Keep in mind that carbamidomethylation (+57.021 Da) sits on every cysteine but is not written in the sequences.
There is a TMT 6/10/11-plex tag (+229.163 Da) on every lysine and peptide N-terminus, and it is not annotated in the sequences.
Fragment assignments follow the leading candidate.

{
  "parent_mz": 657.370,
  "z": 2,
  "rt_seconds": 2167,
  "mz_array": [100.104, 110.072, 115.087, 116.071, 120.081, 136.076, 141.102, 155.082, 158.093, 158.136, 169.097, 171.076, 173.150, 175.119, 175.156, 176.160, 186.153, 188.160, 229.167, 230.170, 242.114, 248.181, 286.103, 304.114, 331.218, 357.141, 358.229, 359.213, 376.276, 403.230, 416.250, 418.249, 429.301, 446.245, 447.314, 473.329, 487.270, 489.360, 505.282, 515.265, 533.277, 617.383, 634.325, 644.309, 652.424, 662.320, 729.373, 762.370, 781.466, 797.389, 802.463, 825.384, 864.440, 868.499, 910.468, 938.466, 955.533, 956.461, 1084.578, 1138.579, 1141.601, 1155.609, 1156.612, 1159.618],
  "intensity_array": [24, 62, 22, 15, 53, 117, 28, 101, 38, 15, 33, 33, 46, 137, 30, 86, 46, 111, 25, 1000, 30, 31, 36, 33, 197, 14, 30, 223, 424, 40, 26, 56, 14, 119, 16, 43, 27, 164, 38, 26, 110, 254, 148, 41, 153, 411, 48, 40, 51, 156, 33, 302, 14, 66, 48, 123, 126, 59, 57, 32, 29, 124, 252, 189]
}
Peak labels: y1 (376.276) | y2 (489.360) | y3 (652.424) | y4 (781.466) | y5 (868.499) | y6 (955.533) | b1 (359.213) | b2 (446.245) | b3 (533.277) | b4 (662.320) | b5 (825.384) | b6 (938.466) | b3-H2O (515.265) | b4-H2O (644.309) | a1 (331.218) | a2 (418.249) | a3 (505.282) | a4 (634.325) | a5 (797.389) | a6 (910.468) | int(SSE-H2O) (286.103) | int(SSE) (304.114) | immonium Y (136.076) | tag ion (230.170)
Suggested sequence: ESSEYLK (90%)
PTMs: only the fixed ones
Matched intensity: 64%
Cleavages seen: 6 of 6
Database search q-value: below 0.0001
Protein: Clustered mitochondria protein homolog (Cluh, Q5SW19)
Location: 1191-1197
Taxon: Mus musculus
Measured neutral mass: 1312.725 Da
Order not shown by the fragments: none

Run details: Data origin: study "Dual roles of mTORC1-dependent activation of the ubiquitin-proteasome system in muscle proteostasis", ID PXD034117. Species sampled: Mus musculus. Proteolysis: trypsin. MS/MS acquired on Q Exactive HF.